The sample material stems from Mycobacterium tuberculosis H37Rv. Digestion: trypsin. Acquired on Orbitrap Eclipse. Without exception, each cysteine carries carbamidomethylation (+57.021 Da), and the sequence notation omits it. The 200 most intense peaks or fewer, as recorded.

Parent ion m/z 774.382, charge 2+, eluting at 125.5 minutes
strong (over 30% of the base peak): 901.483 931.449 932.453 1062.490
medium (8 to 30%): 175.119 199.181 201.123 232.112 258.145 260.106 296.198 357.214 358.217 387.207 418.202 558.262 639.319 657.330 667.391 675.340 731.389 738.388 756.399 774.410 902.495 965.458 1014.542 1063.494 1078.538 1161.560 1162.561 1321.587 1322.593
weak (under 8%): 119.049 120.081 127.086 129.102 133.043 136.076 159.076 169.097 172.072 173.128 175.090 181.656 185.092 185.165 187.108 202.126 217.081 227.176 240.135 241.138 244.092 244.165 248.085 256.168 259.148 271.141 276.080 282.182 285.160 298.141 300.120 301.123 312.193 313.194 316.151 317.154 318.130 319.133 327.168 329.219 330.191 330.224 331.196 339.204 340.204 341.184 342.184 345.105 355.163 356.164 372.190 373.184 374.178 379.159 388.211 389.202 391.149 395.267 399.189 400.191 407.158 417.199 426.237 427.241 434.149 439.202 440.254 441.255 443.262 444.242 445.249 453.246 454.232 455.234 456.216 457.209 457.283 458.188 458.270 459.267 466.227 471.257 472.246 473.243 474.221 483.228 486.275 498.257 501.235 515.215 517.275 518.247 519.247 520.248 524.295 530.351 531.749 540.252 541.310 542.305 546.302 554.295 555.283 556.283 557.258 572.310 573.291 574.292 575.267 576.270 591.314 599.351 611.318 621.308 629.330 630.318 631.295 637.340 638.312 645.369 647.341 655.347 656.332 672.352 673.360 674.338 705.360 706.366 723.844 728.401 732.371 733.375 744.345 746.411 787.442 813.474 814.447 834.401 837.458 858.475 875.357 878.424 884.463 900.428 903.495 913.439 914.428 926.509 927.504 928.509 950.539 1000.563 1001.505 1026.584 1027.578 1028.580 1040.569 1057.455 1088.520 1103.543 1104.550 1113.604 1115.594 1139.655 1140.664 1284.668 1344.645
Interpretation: LICVMPENTSVER
Confidence in the match: 99%
Close rivals: n/a
Calculated mass: 1546.7483 Da; Backbone bonds with an ion: 8 of 12; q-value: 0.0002; From protein: O-phosphoserine sulfhydrylase (cysM, P9WP53); Residues: 97-109; Species: Mycobacterium tuberculosis; Neutral mass: 1546.749 Da; Order not shown by the fragments: T9-E12
Peaks accounted for:
175.119 → y1 +R
591.314 → y5
705.360 → y6 +N
834.401 → y7 +E
931.449 → y8 +P
466.227 → y8 2+
1062.490 → y9 +M
531.749 → y9 2+
1161.560 → y10 +V
1321.587 → y11 +C
227.176 → b2 +LI
387.207 → b3 +C
486.275 → b4 +V
913.439 → y8-H2O
914.428 → y8-NH3
199.181 → a2
298.141 → internal SVE-H2O
316.151 → internal SVE
391.149 → internal CVM
417.199 → internal TSVE
457.209 → internal VMPE
133.043 → Imm-C(cam)
388.211 → b3 13C
706.366 → y6 13C
932.453 → y8 13C
1063.494 → y9 13C
1162.561 → y10 13C
1322.593 → y11 13C
Likely interfering peptide: SLGNVLSM[+15.9949]PAM[+15.9949]LQR/2 at m/z 774.90, with b2 201.123, b3 258.145, b4 372.190, b5 471.257, y6 731.389, y7 878.424, y8 965.458, y9 1078.538